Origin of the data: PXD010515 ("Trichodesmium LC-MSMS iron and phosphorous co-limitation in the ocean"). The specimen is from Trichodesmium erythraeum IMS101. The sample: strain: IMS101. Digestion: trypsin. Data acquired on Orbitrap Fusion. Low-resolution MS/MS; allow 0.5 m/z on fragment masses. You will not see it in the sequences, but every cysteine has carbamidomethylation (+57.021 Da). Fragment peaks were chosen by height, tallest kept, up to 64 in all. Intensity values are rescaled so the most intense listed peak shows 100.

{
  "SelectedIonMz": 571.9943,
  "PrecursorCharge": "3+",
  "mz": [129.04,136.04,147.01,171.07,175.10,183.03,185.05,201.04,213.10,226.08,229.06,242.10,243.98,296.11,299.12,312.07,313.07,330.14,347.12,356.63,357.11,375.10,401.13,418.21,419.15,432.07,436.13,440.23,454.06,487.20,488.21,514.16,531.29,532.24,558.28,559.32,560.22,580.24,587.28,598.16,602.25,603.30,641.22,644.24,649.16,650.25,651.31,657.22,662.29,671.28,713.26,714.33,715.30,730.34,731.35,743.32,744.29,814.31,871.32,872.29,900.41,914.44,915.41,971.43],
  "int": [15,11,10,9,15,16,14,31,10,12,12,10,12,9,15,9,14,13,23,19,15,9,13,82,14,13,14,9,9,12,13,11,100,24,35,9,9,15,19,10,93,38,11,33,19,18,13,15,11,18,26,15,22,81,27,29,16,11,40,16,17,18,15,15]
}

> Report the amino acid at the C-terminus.
Arginine (R).

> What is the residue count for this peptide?
18 residues in total.

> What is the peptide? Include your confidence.
VLVM(ox)GAGVAGLQAIATAR, almost certain, 99%

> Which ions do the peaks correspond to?
175.10 -> y1, 185.05 -> a2, 213.10 -> b2, 229.06 -> y2-NH3, 312.07 -> b3, 330.14 -> y3-NH3, 347.12 -> y3, 401.13 -> y4-NH3, 418.21 -> y4, 419.15 -> y4 isotope, 436.13 -> b10²⁺, 488.21 -> a5, 531.29 -> y5, 532.24 -> y5 isotope, 587.28 -> b6, 602.25 -> y6, 603.30 -> y6 isotope, 644.24 -> b7, 715.30 -> a8, 730.34 -> y7, 731.35 -> y7 isotope, 743.32 -> b8, 744.29 -> b8 isotope, 814.31 -> b9, 871.32 -> b10, 872.29 -> b10 isotope, 900.41 -> y9, 971.43 -> y10

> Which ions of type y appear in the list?
y1, y3, y4, y5, y6, y7, y9 and y10.

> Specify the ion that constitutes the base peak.
Ion: y5. m/z: 531.29. Corresponds to the last 5 residues (IATAR), charge 1+.

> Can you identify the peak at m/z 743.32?
The ion b8 accounts for m/z 743.32: the first 8 residues (VLVMGAGV), charge 1+.

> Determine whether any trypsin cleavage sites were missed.
None.